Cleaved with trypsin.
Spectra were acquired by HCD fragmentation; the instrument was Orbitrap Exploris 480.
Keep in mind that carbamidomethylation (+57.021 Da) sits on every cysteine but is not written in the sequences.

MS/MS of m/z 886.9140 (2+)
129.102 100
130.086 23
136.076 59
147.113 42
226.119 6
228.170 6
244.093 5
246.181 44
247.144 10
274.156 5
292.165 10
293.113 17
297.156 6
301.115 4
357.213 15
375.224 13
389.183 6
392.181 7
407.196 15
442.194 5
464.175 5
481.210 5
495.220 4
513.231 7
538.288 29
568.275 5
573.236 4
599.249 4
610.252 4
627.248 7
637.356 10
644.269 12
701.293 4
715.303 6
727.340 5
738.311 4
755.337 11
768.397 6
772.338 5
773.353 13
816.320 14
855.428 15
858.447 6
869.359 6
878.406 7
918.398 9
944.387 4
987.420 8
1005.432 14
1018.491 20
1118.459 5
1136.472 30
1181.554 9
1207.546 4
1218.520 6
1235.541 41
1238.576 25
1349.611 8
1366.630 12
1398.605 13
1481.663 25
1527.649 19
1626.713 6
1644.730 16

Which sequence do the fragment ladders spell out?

The precursor sits at m/z 886.9140 with charge 2+, so the neutral mass is 1771.813 Da.

In the y series, reading runs from the C-terminus and begins at water plus a proton (19.018):
y1 147.113: +128.095 = K
y2 246.181: +99.068 = V
y3 375.224: +129.043 = E
y4 538.288: +163.064 = Y
y5 637.356: +99.068 = V
y6 768.397: +131.041 = M
y7 855.428: +87.031 = S
y8 1018.491: +163.063 = Y
y9 1181.554: +163.063 = Y
y10 1238.576: +57.022 = G
y11 1366.630: +128.054 = Q
y12 1481.663: +115.033 = D
y13 1644.730: +163.067 = Y
From: last y ion; to: whole peptide (MH+); difference: 128.09 = K

b ladder from the N-terminus, baseline proton = 1.007:
b2 292.165: +291.158 = a gap that fits K + Y (order open)
b3 407.196: +115.031 = D
b? 755.337: +348.141 = an open gap
b? 918.398: +163.061 = Y
b? 1005.432: +87.034 = S
b? 1136.472: +131.040 = M
b? 1235.541: +99.069 = V
b? 1398.605: +163.064 = Y
b? 1527.649: +129.044 = E
b? 1626.713: +99.064 = V
From the final b ion to the whole peptide (MH+ minus water): 128.10 = K

matched_peptide = KYDQGYYSMVYEVK; calculated_mass = 1771.813 Da.

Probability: 0.99
Fragment annotation: y(1)-H2O at 129.102, y(1)-NH3 at 130.086, Y immonium at 136.076, y(1) at 147.113, y(2)-H2O at 228.170, int. DQ at 244.093, y(2) at 246.181, b(2)-H2O at 274.156, b(2) at 292.165, int. YE at 293.113, int. DQG at 301.115, y(3)-H2O at 357.213, y(3) at 375.224, b(3)-H2O at 389.183, int. VYE at 392.181, b(3) at 407.196, int. YDQG at 464.175, int. YSMV at 481.210, y(4) at 538.288, y(5) at 637.356, a(6) at 727.340, b(6)-NH3 at 738.311, b(6) at 755.337, y(6) at 768.397, y(7) at 855.428, precursor-NH3 2+ at 878.406, b(7) at 918.398, b(8)-H2O at 987.420, b(8) at 1005.432, y(8) at 1018.491, b(9)-H2O at 1118.459, b(9) at 1136.472, y(9) at 1181.554, a(10) at 1207.546, b(10)-NH3 at 1218.520, b(10) at 1235.541, y(10) at 1238.576, y(11)-NH3 at 1349.611, y(11) at 1366.630, b(11) at 1398.605, y(12) at 1481.663, b(12) at 1527.649, b(13) at 1626.713, y(13) at 1644.730